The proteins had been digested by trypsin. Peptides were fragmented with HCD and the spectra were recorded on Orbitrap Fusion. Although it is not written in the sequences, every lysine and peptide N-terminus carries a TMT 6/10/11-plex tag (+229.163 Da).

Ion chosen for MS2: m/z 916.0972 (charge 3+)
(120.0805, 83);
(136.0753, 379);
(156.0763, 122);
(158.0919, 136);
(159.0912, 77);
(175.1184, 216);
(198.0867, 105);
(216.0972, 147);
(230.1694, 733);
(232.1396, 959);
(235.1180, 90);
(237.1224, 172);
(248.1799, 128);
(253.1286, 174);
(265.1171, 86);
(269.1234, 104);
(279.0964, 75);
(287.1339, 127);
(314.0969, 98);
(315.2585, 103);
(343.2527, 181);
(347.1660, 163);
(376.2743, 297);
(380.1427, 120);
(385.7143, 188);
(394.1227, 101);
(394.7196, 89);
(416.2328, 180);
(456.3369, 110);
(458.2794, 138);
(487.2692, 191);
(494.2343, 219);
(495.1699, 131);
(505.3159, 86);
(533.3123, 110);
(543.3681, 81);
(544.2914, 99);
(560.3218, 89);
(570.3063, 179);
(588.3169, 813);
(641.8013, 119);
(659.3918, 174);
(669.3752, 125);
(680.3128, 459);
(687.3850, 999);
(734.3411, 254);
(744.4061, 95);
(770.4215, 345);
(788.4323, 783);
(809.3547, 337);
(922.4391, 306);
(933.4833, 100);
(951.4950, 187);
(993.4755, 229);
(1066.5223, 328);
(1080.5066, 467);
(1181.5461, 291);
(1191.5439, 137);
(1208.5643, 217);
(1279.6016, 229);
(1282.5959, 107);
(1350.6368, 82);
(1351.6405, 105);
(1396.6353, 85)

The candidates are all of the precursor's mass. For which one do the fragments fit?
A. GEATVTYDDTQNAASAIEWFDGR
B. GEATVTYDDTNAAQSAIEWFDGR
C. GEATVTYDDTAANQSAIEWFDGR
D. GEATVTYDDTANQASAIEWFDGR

B, peptide GEATVTYDDTNAAQSAIEWFDGR. The b and y ions that match come to 18 for A, 22 for B, 19 for C and 19 for D.

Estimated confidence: 99%
Explained peaks:
120.08,F immonium
136.08,Y immonium
158.09,y1-NH3+
159.09,W immonium
175.12,y1+
198.09,TN-H2O internal
216.10,TN internal
230.17,intact tag
232.14,y2+
237.12,TY-CO internal
265.12,TY internal
269.12,TNA-H2O internal
279.10,YD internal
287.13,TNA internal
347.17,y3+
380.14,TYD internal
394.12,YDD internal
416.23,b2+
487.27,b3+
494.23,y4+
495.17,TYDD internal
560.32,a4+
570.31,b4-H2O+
588.32,b4+
659.39,a5+
669.38,b5-H2O+
680.31,y5+
687.39,b5+
770.42,b6-H2O+
788.43,b6+
809.35,y6+
922.44,y7+
933.48,b7-H2O+
951.50,b7+
993.48,y8+
1066.52,b8+
1080.51,y9+
1181.55,b9+
1191.54,y10-NH3+
1208.56,y10+
1279.60,y11+
1282.60,b10+
1350.64,y12+
1351.64,y12+ isotope
1396.64,b11+